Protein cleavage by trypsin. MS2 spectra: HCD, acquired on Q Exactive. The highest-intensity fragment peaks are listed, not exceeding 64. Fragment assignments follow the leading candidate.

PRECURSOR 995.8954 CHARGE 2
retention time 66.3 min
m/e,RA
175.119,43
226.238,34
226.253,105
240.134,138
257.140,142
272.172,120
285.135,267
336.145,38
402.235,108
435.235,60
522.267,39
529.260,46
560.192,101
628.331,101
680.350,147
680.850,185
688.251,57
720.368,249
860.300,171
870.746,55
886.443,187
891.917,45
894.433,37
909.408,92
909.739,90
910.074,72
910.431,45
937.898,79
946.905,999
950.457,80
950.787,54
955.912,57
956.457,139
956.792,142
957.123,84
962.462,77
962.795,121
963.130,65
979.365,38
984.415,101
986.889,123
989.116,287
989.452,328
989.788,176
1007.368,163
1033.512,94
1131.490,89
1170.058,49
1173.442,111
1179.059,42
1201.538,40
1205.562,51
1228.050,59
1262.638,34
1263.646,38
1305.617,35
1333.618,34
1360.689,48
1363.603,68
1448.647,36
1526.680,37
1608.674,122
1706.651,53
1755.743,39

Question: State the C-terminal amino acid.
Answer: Arginine [R].

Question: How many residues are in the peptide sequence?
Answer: The peptide has 16 residues.

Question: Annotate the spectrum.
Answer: 175.119: y1 +R, 272.172: y2 +P, 435.235: y3 +Y, 522.267: y4 +S, 720.368: y6 +PT, 984.415: y8 +PS(ph), 1131.490: y9 +F, 1706.651: y14, 285.135: b2 +HF, 560.192: b4 +C(cam)D, 688.251: b5 +Q, 860.300: b7 +GD, 1007.368: b8 +F, 886.443: y8-H3PO4, 1033.512: y9-H3PO4, 1205.562: y11-H3PO4, 1333.618: y12-H3PO4, 1448.647: y13-H3PO4, 1608.674: y14-H3PO4, 1755.743: y15-H3PO4, 1173.442: b10-H3PO4, 257.140: a2, 946.905: parent-H3PO4++, 986.889: parent-H2O++

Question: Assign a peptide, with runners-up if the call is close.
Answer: HFC(cam)DQGDFPS(ph)PTSYPR [firm]

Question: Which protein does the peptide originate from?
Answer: Uncharacterized protein T1G12.19 (T1G12.19, Q9CA03), residues 501 to 516; the same sequence is also encoded elsewhere (other genes: 5).

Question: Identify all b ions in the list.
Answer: b2, b4, b5, b7 and b8.